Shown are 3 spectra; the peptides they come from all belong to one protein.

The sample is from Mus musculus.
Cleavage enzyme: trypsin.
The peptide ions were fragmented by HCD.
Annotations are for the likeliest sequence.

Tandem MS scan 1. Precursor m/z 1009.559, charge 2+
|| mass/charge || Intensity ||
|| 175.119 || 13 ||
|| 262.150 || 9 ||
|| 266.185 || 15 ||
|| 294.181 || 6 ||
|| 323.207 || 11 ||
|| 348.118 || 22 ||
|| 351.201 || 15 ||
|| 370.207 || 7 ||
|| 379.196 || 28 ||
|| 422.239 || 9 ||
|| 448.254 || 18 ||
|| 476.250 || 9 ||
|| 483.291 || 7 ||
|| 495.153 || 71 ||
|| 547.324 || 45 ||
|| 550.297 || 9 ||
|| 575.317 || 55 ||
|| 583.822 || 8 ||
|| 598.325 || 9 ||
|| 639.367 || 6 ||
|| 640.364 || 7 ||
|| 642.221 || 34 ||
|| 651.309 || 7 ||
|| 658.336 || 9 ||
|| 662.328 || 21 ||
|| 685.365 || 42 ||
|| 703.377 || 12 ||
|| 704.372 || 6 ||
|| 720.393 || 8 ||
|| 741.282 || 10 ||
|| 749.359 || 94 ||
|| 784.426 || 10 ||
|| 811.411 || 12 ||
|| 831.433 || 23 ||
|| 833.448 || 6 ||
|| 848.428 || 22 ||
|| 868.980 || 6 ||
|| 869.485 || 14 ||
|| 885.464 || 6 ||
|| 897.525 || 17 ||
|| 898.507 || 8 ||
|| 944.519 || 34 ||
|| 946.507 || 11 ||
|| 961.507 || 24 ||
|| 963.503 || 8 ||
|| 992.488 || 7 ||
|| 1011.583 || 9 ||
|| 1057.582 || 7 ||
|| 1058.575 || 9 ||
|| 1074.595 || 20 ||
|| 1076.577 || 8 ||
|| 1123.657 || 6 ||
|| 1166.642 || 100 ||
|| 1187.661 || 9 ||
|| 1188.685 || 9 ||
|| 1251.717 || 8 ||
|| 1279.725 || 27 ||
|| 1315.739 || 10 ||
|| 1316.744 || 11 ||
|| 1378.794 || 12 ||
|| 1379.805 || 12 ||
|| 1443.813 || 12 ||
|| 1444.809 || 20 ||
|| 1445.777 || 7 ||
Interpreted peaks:
- 749.359: y7
- 575.317: b6
- 547.324: a6
- 685.365: b7-H2O
- 944.519: b9
- 379.196: b4
- 961.507: y9
- 831.433: b8
- 848.428: y8
- 662.328: y6
- 1074.595: y10
- 448.254: a5
- 351.201: a4
- 175.119: y1
- 1379.805: y13-CH4SO
- 703.377: b7
- 1316.744: y12 isotope
- 784.426: y8-CH4SO
- 1315.739: y12
- 476.250: b5
- 262.150: y2
- 550.297: int. PPVQQ
- 422.239: int. PPVQ
- 598.325: y6-CH4SO
- 370.207: int. QQI
- 483.291: int. QQII
- 294.181: int. PPV
- 868.980: y16++
Best hit: [-17.0265]-QLGPPVQQIILVSPM[+15.9949]GVSR [99%]

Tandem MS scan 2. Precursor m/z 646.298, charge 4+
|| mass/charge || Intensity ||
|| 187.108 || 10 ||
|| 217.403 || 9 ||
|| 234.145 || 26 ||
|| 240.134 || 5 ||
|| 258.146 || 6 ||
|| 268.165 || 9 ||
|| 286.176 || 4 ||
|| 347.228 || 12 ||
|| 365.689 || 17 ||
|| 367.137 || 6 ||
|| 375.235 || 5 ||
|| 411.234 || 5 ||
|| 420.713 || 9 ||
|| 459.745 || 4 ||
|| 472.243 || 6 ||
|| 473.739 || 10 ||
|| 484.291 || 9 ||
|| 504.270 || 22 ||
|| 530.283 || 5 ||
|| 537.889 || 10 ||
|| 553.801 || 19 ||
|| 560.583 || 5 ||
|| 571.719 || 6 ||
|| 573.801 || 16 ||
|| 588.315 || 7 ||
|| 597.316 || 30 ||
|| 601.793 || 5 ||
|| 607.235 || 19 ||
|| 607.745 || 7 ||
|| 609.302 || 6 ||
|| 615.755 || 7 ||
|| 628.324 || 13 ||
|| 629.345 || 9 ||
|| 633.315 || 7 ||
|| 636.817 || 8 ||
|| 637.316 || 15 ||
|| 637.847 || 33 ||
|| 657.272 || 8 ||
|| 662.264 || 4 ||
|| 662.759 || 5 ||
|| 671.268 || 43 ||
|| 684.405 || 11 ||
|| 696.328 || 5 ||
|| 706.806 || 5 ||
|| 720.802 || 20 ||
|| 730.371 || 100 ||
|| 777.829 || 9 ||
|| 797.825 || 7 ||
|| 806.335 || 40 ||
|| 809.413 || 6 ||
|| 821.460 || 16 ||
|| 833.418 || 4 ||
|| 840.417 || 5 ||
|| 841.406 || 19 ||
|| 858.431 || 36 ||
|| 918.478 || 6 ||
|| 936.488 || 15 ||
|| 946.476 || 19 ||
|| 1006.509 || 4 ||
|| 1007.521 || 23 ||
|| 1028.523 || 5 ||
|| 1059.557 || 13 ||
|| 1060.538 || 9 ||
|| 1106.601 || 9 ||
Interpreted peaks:
- 730.371: y6
- 671.268: b13++
- 806.335: b16++
- 858.431: y7
- 504.270: y4
- 720.802: b14++
- 841.406: y7-NH3
- 607.235: b12++
- 365.689: y6++
- 537.889: b16+++
- 420.713: y7-H2O++
- 777.829: b15++
- 797.825: b16-NH3++
- 633.315: y5
- 367.137: b3
- 571.719: b11++
- 840.417: y7-H2O
- 662.759: b13-NH3++
- 375.235: y3
- 1028.523: y9
- 662.264: b13-H2O++
Best hit: DNHHQGSHGDGAQVNGIQPEEISR [99%]
Likely also present: VSVADHSLHLSK/2 at m/z 646.85, with b2 187.108, y2 234.145, b3 286.176, y3 347.228, y6 684.405, b7 696.328, b8 809.413, y7 821.460, y8 936.488, b9 946.476, y9 1007.521, b10 1059.557

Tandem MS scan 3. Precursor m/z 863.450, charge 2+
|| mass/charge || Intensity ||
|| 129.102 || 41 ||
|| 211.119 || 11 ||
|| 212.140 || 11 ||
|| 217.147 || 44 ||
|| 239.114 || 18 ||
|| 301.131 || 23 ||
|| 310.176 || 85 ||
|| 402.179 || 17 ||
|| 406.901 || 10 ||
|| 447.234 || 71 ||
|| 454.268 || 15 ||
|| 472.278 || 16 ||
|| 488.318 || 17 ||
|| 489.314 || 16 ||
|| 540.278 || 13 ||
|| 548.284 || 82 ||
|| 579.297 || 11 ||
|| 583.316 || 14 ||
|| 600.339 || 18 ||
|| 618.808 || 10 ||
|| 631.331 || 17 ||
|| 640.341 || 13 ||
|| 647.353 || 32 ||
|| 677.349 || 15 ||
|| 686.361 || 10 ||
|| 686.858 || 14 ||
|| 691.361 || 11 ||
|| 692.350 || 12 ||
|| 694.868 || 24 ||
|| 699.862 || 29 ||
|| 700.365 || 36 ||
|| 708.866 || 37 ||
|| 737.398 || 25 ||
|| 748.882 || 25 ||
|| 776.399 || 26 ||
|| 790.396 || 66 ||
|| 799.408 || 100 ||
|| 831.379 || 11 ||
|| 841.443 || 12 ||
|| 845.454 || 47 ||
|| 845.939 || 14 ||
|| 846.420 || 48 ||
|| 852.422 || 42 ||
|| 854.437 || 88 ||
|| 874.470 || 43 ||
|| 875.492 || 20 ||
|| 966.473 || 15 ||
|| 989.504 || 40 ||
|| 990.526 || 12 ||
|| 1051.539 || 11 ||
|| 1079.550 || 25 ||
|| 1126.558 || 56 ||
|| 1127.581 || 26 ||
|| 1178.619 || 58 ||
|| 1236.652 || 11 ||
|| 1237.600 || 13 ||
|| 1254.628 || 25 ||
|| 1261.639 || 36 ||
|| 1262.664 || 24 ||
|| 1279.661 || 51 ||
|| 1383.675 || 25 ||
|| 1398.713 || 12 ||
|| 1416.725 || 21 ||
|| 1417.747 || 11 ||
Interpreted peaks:
- 799.408: y13++
- 854.437: precursor-H2O++
- 310.176: y2
- 548.284: y4
- 447.234: y3
- 790.396: b13++
- 1178.619: b10
- 1126.558: y9
- 1279.661: b11
- 874.470: y7
- 852.422: b7
- 129.102: y1-H2O
- 989.504: y8
- 708.866: b12++
- 700.365: b12-NH3++
- 1261.639: b11-H2O
- 647.353: y5
- 699.862: b12-H2O++
- 737.398: b6
- 748.882: y12++
- 1079.550: b9
- 1383.675: y11
- 1254.628: y10
- 301.131: int. HY
- 1416.725: b12
- 600.339: b5
- 239.114: int. TH
- 631.331: b11-H2O++
- 402.179: int. THY
- 472.278: b4
- 966.473: b8
- 454.268: b4-H2O
- 583.316: b5-NH3
- 1237.600: y10-NH3
- 640.341: b11++
- 540.278: b9++
- 1398.713: b12-H2O
- 212.140: b2-H2O
- 211.119: int. TH-CO
- 618.808: y10-H2O++
Best hit: KTLEQHDNIVTHYK [99%]

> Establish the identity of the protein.
General vesicular transport factor p115 (Uso1, Q9Z1Z0).

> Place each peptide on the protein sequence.
QLGPPVQQIILVSPMGVSR (152-170), KTLEQHDNIVTHYK (643-656), DNHHQGSHGDGAQVNGIQPEEISR (711-734).

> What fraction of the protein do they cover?
The covered part amounts to 57 of 959 residues (6%).